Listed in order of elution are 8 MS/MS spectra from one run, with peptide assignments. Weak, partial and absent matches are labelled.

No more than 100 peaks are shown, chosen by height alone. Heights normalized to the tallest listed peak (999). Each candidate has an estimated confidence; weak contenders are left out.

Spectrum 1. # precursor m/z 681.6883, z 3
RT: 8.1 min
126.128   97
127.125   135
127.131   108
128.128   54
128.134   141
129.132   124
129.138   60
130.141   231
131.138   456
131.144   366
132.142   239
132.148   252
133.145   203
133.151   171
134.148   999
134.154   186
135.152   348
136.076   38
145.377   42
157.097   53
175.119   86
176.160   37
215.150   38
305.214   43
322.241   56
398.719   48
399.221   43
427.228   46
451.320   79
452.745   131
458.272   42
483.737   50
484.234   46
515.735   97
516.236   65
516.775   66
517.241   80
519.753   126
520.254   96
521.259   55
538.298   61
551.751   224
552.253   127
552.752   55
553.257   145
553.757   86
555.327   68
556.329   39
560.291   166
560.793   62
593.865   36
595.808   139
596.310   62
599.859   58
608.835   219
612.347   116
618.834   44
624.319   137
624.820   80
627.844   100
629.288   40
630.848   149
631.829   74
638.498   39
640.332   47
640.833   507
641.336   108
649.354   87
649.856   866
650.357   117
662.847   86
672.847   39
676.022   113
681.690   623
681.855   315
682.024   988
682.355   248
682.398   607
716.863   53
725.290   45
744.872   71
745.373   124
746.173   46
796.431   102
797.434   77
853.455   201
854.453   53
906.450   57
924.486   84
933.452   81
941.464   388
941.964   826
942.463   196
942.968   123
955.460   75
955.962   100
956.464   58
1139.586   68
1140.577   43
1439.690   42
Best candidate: (tmtpro)-RGSP(ox)GEAGSAGP(ox)AGPP(ox)GLR
Match confidence: leaning
Measured neutral mass: 2042.043 Da
Identified fragments:
175.119 y1
458.272 y4
555.327 y5
612.347 y6
796.431 y8
398.719 y8 2+
853.455 y9
427.228 y9 2+
924.486 y10
1139.586 y13
452.745 b6 2+
516.775 b8 2+
560.291 b9 2+
595.808 b10 2+
624.319 b11 2+
744.872 b14 2+
538.298 y5-NH3
676.022 precursor-NH3 3+
681.690 precursor 3+
305.214 intact tag
126.128 reporter
127.125 reporter
127.131 reporter
128.128 reporter
128.134 reporter
129.132 reporter
129.138 reporter
130.141 reporter
131.138 reporter
131.144 reporter
132.142 reporter
132.148 reporter
133.145 reporter
133.151 reporter
134.148 reporter
134.154 reporter
135.152 reporter
399.221 y8 2+ isotope
556.329 y5 isotope
560.793 b9 2+ isotope
596.310 b10 2+ isotope
624.820 b11 2+ isotope
682.024 precursor 3+ isotope
682.355 precursor 3+ 2nd isotope
745.373 b14 2+ isotope
797.434 y8 isotope
854.453 y9 isotope

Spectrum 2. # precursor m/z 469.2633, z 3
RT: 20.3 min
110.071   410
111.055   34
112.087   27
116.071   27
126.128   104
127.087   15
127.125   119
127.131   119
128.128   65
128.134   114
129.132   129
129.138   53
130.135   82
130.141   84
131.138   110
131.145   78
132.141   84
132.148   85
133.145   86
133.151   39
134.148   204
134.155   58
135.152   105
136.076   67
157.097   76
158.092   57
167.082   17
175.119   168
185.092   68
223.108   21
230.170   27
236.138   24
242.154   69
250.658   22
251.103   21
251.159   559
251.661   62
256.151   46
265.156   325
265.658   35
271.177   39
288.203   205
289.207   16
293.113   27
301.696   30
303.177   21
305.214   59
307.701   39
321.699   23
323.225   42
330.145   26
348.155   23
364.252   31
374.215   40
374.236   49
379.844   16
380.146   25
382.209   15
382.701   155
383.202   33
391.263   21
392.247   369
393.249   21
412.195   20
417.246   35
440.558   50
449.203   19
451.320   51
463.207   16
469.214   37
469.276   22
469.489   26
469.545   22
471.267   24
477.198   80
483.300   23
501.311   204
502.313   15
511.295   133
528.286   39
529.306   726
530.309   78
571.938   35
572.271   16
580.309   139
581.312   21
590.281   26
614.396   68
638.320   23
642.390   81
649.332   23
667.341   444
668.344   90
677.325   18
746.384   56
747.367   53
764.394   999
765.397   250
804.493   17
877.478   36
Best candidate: (tmtpro)-SHLPSYELR
Match confidence: confident
Explained intensity: 83%
Measured neutral mass: 1404.768 Da
Order taken from the database: none
Identified fragments:
175.119 y1
288.203 y2
417.246 y3
580.309 y4
667.341 y5
764.394 y6
382.701 y6 2+
877.478 y7
392.247 b1
529.306 b2
265.156 b2 2+
642.390 b3
321.699 b3 2+
158.092 y1-NH3
271.177 y2-NH3
649.332 y5-H2O
746.384 y6-H2O
747.367 y6-NH3
511.295 b2-H2O
256.151 b2-H2O 2+
364.252 a1
501.311 a2
614.396 a3
157.097 internal PS-CO
167.082 internal PS-H2O
185.092 internal PS
223.108 internal SY-CO
251.103 internal SY
293.113 internal YE
330.145 internal PSY-H2O
348.155 internal PSY
380.146 internal SYE
477.198 internal PSYE
590.281 internal PSYEL
110.071 imm(H)
112.087 imm(R-NH3)
136.076 imm(Y)
305.214 intact tag
126.128 reporter
127.125 reporter
127.131 reporter
128.128 reporter
128.134 reporter
129.132 reporter
129.138 reporter
130.135 reporter
130.141 reporter
131.138 reporter
131.145 reporter
132.141 reporter
132.148 reporter
133.145 reporter
133.151 reporter
134.148 reporter
134.155 reporter
135.152 reporter
265.658 b2 2+ isotope
289.207 y2 isotope
383.202 y6 2+ isotope
393.249 b1 isotope
502.313 a2 isotope
530.309 b2 isotope
581.312 y4 isotope
668.344 y5 isotope
765.397 y6 isotope

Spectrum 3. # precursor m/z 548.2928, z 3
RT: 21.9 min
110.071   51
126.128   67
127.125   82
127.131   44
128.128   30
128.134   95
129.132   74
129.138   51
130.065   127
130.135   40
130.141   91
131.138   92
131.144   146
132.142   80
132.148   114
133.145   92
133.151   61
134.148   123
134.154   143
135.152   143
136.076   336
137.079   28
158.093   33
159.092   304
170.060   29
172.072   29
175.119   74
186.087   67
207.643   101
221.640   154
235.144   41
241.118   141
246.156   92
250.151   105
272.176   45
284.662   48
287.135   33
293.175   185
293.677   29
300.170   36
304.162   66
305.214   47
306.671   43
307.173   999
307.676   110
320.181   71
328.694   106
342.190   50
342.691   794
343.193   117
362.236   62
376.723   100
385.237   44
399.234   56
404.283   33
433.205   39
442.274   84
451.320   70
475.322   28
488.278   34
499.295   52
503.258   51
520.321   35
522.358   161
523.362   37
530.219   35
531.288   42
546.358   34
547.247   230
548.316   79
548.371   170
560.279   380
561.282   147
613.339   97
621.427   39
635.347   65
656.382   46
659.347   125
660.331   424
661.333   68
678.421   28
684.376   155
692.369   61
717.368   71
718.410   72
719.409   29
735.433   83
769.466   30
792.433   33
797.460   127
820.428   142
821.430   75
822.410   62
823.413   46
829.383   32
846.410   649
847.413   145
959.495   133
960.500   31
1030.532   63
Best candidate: (tmtpro)-HGNALWLNERE
Match confidence: confident
Explained intensity: 62%
Protein match: Propionyl-CoA carboxylase alpha chain, mitochondrial (Pcca, Q91ZA3)
Measured neutral mass: 1641.857 Da
Order taken from the database: L7-N8, R10-E11
Identified fragments:
304.162 y2
433.205 y3
660.331 y5
846.410 y6
959.495 y7
1030.532 y8
442.274 b1
221.640 b1 2+
499.295 b2
250.151 b2 2+
613.339 b3
307.173 b3 2+
684.376 b4
342.691 b4 2+
797.460 b5
399.234 b5 2+
287.135 y2-NH3
530.219 y4-NH3
829.383 y6-NH3
656.382 a4
769.466 a5
158.093 internal NA-CO
172.072 internal GN
186.087 internal NA
272.176 internal LW-CO
300.170 internal LW
110.071 imm(H)
159.092 imm(W)
305.214 intact tag
126.128 reporter
127.125 reporter
127.131 reporter
128.128 reporter
128.134 reporter
129.132 reporter
129.138 reporter
130.135 reporter
130.141 reporter
131.138 reporter
131.144 reporter
132.142 reporter
132.148 reporter
133.145 reporter
133.151 reporter
134.148 reporter
134.154 reporter
135.152 reporter
307.676 b3 2+ isotope
343.193 b4 2+ isotope
661.333 y5 isotope
847.413 y6 isotope
960.500 y7 isotope

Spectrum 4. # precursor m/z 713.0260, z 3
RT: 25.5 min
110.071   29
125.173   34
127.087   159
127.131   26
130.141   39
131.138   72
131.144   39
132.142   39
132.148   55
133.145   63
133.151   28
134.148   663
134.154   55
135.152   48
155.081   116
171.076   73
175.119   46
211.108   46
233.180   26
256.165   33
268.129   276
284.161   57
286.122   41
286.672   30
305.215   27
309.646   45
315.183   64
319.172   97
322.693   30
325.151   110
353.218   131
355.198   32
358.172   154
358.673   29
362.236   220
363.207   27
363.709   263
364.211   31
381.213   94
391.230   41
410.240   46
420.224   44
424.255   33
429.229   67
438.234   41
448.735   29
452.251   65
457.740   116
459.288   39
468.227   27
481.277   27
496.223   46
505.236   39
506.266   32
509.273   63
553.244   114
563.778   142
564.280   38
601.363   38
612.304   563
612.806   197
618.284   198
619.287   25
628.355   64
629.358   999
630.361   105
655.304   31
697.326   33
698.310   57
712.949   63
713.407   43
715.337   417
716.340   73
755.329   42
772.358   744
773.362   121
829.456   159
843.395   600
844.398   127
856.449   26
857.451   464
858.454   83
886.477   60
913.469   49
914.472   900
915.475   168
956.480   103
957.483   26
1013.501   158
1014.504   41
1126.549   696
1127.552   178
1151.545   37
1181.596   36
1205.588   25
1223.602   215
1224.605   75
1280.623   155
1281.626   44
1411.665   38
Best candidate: (tmtpro)-GPP(ox)GPMGPP(ox)GLAGPP(ox)GESGR
Match confidence: leaning
Measured neutral mass: 2136.056 Da
Identified fragments:
175.119 y1
319.172 y3
505.236 y5
618.284 y6
309.646 y6 2+
715.337 y7
358.172 y7 2+
772.358 y8
843.395 y9
956.480 y10
1013.501 y11
1126.549 y12
563.778 y12 2+
1223.602 y13
612.304 y13 2+
1280.623 y14
1411.665 y15
362.236 b1
459.288 b2
629.358 b4
857.451 b6
914.472 b7
1181.596 b10
697.326 y7-H2O
698.310 y7-NH3
755.329 y8-NH3
1205.588 y13-H2O
601.363 a4
829.456 a6
886.477 a7
127.087 internal GP-CO
155.081 internal GP
171.076 internal P(ox)G
211.108 internal PP(ox)
268.129 internal PP(ox)G
284.161 internal P(ox)GL
286.122 internal GPM
325.151 internal GPP(ox)G
355.198 internal P(ox)GLA
381.213 internal PP(ox)GL
452.251 internal PP(ox)GLA
496.223 internal PP(ox)GPM
509.273 internal PP(ox)GLAG
553.244 internal PP(ox)GPMG
305.215 intact tag
127.131 reporter
130.141 reporter
131.138 reporter
131.144 reporter
132.142 reporter
132.148 reporter
133.145 reporter
133.151 reporter
134.148 reporter
134.154 reporter
135.152 reporter
358.673 y7 2+ isotope
564.280 y12 2+ isotope
612.806 y13 2+ isotope
619.287 y6 isotope
630.361 b4 isotope
716.340 y7 isotope
773.362 y8 isotope
844.398 y9 isotope
858.454 b6 isotope
915.475 b7 isotope
957.483 y10 isotope
1014.504 y11 isotope
1127.552 y12 isotope
1224.605 y13 isotope
1281.626 y14 isotope

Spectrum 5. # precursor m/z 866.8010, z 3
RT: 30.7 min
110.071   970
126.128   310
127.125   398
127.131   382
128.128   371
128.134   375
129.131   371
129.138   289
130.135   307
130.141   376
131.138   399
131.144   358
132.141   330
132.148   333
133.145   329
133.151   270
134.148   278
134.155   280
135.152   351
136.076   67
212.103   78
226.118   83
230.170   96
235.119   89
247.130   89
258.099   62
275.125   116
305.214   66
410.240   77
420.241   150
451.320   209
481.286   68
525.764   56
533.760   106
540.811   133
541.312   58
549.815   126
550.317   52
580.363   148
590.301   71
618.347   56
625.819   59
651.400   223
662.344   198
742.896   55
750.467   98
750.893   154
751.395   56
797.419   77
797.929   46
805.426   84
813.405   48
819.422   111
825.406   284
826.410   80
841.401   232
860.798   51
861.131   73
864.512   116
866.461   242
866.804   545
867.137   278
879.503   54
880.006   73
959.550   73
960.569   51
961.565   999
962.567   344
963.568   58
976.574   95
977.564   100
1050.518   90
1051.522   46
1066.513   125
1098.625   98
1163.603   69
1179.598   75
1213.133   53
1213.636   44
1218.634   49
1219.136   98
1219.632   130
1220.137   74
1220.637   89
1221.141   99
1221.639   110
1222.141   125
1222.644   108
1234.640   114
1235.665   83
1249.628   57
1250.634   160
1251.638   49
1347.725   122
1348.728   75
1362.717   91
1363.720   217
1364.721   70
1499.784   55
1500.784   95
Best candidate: no confident match
Measured neutral mass: 2597.381 Da

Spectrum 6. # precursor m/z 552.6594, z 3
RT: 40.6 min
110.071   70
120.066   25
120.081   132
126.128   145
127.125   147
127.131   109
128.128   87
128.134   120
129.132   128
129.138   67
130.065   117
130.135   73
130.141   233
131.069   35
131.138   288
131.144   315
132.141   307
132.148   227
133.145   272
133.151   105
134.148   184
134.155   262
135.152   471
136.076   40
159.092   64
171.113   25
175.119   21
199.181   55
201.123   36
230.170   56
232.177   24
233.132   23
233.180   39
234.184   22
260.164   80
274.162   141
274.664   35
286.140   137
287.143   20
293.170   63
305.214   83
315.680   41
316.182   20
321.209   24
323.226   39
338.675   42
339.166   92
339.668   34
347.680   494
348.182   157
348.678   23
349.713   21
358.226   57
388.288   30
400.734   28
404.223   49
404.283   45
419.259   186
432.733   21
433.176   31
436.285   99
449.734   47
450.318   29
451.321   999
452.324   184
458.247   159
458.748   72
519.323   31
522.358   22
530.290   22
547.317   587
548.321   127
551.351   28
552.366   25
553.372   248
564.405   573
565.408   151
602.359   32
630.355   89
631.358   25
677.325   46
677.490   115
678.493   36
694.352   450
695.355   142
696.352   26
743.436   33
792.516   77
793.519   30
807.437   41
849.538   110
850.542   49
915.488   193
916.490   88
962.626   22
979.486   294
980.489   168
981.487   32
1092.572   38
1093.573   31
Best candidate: (tmtpro)-NQM(ox)LGDLIK(tmtpro)
Match confidence: confident
Explained intensity: 74%
Measured neutral mass: 1654.956 Da
Order taken from the database: none
Identified fragments:
451.321 y1
564.405 y2
677.490 y3
792.516 y4
849.538 y5
962.626 y6
419.259 b1
547.317 b2
694.352 b3
807.437 b4
979.486 b6
1092.572 b7
530.290 b2-NH3
630.355 b3-CH4SO
677.325 b3-NH3
743.436 b4-CH4SO
915.488 b6-CH4SO
519.323 a2
171.113 internal LG
286.140 internal LGD
433.176 internal M(ox)LGD
305.214 intact tag
126.128 reporter
127.125 reporter
127.131 reporter
128.128 reporter
128.134 reporter
129.132 reporter
129.138 reporter
130.135 reporter
130.141 reporter
131.138 reporter
131.144 reporter
132.141 reporter
132.148 reporter
133.145 reporter
133.151 reporter
134.148 reporter
134.155 reporter
135.152 reporter
287.143 internal LGD isotope
452.324 y1 isotope
548.321 b2 isotope
565.408 y2 isotope
631.358 b3-CH4SO isotope
678.493 y3 isotope
695.355 b3 isotope
793.519 y4 isotope
850.542 y5 isotope
916.490 b6-CH4SO isotope
980.489 b6 isotope
981.487 b6 2nd isotope
1093.573 b7 isotope

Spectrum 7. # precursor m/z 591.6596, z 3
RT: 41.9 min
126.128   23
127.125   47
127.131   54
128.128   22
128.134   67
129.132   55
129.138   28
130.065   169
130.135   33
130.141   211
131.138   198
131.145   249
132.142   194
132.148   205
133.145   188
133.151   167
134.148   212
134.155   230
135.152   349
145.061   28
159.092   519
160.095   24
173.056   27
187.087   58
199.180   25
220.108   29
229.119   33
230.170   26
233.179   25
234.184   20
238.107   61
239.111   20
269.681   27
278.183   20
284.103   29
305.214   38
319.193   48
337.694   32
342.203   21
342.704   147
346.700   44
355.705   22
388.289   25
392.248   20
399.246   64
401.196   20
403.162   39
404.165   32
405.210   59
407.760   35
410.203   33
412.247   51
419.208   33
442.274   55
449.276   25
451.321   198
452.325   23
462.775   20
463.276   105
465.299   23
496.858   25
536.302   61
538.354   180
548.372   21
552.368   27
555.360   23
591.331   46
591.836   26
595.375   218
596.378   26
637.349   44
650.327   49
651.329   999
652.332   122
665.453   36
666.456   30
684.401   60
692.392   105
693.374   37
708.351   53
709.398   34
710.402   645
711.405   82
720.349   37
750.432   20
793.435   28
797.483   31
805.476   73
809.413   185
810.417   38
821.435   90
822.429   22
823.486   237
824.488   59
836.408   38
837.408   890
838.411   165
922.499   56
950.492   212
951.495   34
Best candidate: (tmtpro)-SGSDWILN(deam)GSK(tmtpro)
Match confidence: confident
Explained intensity: 80%
Protein match: Long-chain specific acyl-CoA dehydrogenase, mitochondrial (Acadl, P51174)
Measured neutral mass: 1771.957 Da
Order taken from the database: G2-S3
Identified fragments:
451.321 y1
538.354 y2
269.681 y2 2+
595.375 y3
710.402 y4
355.705 y4 2+
823.486 y5
412.247 y5 2+
392.248 b1
536.302 b3
651.329 b4
837.408 b5
950.492 b6
692.392 y4-H2O
693.374 y4-NH3
346.700 y4-H2O 2+
805.476 y5-H2O
809.413 a5
922.499 a6
145.061 internal GS
173.056 internal N(deam)G
229.119 internal LN(deam)
342.203 internal ILN(deam)
159.092 imm(W)
305.214 intact tag
126.128 reporter
127.125 reporter
127.131 reporter
128.128 reporter
128.134 reporter
129.132 reporter
129.138 reporter
130.135 reporter
130.141 reporter
131.138 reporter
131.145 reporter
132.142 reporter
132.148 reporter
133.145 reporter
133.151 reporter
134.148 reporter
134.155 reporter
135.152 reporter
160.095 imm(W) isotope
452.325 y1 isotope
596.378 y3 isotope
652.332 b4 isotope
711.405 y4 isotope
810.417 a5 isotope
824.488 y5 isotope
838.411 b5 isotope
951.495 b6 isotope

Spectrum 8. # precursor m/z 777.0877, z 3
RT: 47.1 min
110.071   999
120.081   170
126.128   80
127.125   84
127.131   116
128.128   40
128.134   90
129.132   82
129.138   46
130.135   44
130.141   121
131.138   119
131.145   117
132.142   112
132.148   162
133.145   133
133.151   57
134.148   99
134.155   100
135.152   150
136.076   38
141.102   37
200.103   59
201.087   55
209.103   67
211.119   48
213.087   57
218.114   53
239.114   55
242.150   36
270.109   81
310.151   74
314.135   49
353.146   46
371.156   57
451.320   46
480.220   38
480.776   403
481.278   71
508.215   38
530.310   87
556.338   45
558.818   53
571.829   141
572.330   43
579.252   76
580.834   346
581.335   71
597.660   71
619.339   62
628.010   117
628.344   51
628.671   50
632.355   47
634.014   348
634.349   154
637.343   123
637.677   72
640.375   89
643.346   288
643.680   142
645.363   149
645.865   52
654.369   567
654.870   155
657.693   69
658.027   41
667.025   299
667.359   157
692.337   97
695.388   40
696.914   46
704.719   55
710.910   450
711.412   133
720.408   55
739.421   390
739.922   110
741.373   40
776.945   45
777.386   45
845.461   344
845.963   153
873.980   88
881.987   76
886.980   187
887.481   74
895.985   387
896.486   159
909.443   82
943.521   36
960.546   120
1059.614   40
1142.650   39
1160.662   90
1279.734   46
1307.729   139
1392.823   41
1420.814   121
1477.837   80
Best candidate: (tmtpro)-RLAAEDVTFIGPDTHAIQA
Match confidence: confident
Explained intensity: 74%
Protein match: Propionyl-CoA carboxylase alpha chain, mitochondrial (Pcca, Q91ZA3)
Measured neutral mass: 2328.241 Da
Order taken from the database: R1-D6, P12-D13, H15-I17, Q18-A19
Identified fragments:
218.114 y2
909.443 y9
960.546 b6
480.776 b6 2+
1059.614 b7
530.310 b7 2+
1160.662 b8
580.834 b8 2+
1307.729 b9
654.369 b9 2+
1420.814 b10
710.910 b10 2+
1477.837 b11
739.421 b11 2+
845.461 b13 2+
895.985 b14 2+
200.103 y2-H2O
201.087 y2-NH3
943.521 b6-NH3
1142.650 b8-H2O
571.829 b8-H2O 2+
645.363 b9-H2O 2+
886.980 b14-H2O 2+
1279.734 a9
1392.823 a10
209.103 internal HA
211.119 internal TH-CO
213.087 internal PD
239.114 internal TH
242.150 internal IQ
270.109 internal GPD
310.151 internal THA
314.135 internal PDT
371.156 internal GPDT
110.071 imm(H)
120.081 imm(F)
126.128 reporter
127.125 reporter
127.131 reporter
128.128 reporter
128.134 reporter
129.132 reporter
129.138 reporter
130.135 reporter
130.141 reporter
131.138 reporter
131.145 reporter
132.142 reporter
132.148 reporter
133.145 reporter
133.151 reporter
134.148 reporter
134.155 reporter
135.152 reporter
481.278 b6 2+ isotope
572.330 b8-H2O 2+ isotope
581.335 b8 2+ isotope
645.865 b9-H2O 2+ isotope
654.870 b9 2+ isotope
711.412 b10 2+ isotope
739.922 b11 2+ isotope
845.963 b13 2+ isotope
887.481 b14-H2O 2+ isotope
896.486 b14 2+ isotope

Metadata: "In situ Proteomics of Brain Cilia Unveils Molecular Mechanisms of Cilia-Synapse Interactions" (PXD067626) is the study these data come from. Source species: Mus musculus. Conditions of this sample: extract: streptavidin-enriched biotinylated proteins; fraction: fraction 5. Proteolysis: trypsin. The technique used to fragment the peptides was HCD.